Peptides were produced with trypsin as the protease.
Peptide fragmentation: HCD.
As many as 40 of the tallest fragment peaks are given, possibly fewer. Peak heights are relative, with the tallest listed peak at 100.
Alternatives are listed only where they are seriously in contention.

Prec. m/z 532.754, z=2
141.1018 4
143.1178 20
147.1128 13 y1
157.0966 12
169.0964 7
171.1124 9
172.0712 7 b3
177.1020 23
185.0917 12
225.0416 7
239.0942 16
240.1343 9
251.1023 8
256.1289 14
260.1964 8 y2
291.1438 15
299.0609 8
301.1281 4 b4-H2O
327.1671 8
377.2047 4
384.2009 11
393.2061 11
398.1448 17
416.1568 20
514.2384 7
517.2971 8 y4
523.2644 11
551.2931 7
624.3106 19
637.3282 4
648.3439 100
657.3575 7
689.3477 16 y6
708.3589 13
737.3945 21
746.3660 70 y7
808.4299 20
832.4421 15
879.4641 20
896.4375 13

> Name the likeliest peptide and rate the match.
1) GGGFGGDQELK (prob. 0.99)